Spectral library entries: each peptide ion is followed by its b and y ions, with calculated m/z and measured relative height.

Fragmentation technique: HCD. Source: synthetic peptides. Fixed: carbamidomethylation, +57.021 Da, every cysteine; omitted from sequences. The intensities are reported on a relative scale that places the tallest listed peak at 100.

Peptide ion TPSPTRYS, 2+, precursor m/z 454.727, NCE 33
-----
(106.050,2) y1
(199.108,24) b2
(269.113,2) y2
(286.140,6) b3
(312.161,33) y5²⁺
(355.677,2) y6²⁺
(404.203,21) y7²⁺
(425.214,4) y3
(526.262,14) y4
(623.315,100) y5
(710.347,87) y6
(807.400,14) y7
-----

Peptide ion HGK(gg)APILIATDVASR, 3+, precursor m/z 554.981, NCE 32
-----
(175.119,5) y1
(195.088,2) b2
(254.635,1) b4²⁺
(262.151,2) y2
(303.161,5) b5²⁺
(333.188,9) y3
(359.703,13) b6²⁺
(416.245,22) b7²⁺
(432.257,31) y4
(437.226,4) b3
(472.787,5) b8²⁺
(508.263,15) b4
(547.283,23) y5
(605.315,3) b5
(648.331,61) y6
(718.399,31) b6
(719.368,100) y7
(831.484,44) b7
(832.452,58) y8
(944.568,4) b8
(945.536,20) y9
(1015.605,1) b9
-----

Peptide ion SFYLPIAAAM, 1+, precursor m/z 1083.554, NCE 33
-----
(150.058,3) y1
(221.095,12) y2
(235.108,45) b2
(363.170,9) y4
(398.171,100) b3
(511.255,11) b4
(573.307,64) y6
(608.308,19) b5
(686.391,4) y7
(721.392,4) b6
(792.429,5) b7
(863.466,4) b8
-----

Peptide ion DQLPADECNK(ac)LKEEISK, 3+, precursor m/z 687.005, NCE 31
-----
(147.113,3) y1
(234.145,9) y2
(244.093,60) b2
(347.229,4) y3
(357.177,7) b3
(476.271,3) y4
(605.314,4) y5
(645.840,2) y10²⁺
(710.361,5) y11²⁺
(733.409,3) y6
(767.875,12) y12²⁺
(803.393,10) y13²⁺
(846.493,4) y7
(851.919,100) y14²⁺
(908.461,14) y15²⁺
(1016.599,2) y8
(1130.642,2) y9
(1290.672,3) y10
(1419.715,1) y11
(1534.742,1) y12
-----

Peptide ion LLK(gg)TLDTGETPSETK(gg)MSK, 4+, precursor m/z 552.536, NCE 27
-----
(147.113,25) y1
(227.175,28) b2
(234.145,13) y2
(342.226,3) b5²⁺
(354.689,6) y5²⁺
(365.185,13) y3
(399.740,8) b6²⁺
(450.263,5) b7²⁺
(469.313,14) b3
(511.253,100) y8²⁺
(561.777,29) y9²⁺
(570.361,11) b4
(607.323,24) y4
(626.298,9) y10²⁺
(654.809,20) y11²⁺
(660.990,7) y16³⁺
(683.445,6) b5
(705.332,22) y12²⁺
(708.371,33) y5
(762.846,15) y13²⁺
(798.472,13) b6
(837.413,19) y6
(924.445,19) y7
(1021.498,58) y8
(1122.546,11) y9
-----

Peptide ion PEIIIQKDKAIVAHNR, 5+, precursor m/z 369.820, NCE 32
-----
(175.119,16) y1
(213.614,24) y3²⁺
(227.103,100) b2
(249.133,17) y4²⁺
(289.162,22) y2
(298.667,18) y5²⁺
(340.187,81) b3
(355.209,6) y6²⁺
(379.561,1) b10³⁺
(384.560,3) y10³⁺
(390.727,4) y7²⁺
(426.221,34) y3
(453.271,18) b4
(454.775,4) y8²⁺
(464.941,3) y12³⁺
(497.258,59) y4
(512.288,3) y9²⁺
(576.336,5) y10²⁺
(596.326,31) y5
(640.365,1) y11²⁺
(709.410,7) y6
(780.448,6) y7
(908.542,1) y8
(1023.569,1) y9
-----

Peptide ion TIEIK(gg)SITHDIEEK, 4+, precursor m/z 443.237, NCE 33
-----
(147.113,47) y1
(203.103,5) y3²⁺
(215.139,100) b2
(276.155,32) y2
(344.182,20) b3
(385.688,29) y6²⁺
(405.198,10) y3
(436.211,33) y7²⁺
(476.256,13) y11³⁺
(492.753,9) y8²⁺
(518.282,21) y4
(519.270,12) y12³⁺
(536.269,53) y9²⁺
(633.309,45) y5
(657.338,20) y10²⁺
(713.880,11) y11²⁺
(770.368,30) y6
(871.416,34) y7
(984.500,9) y8
(1071.532,17) y9
-----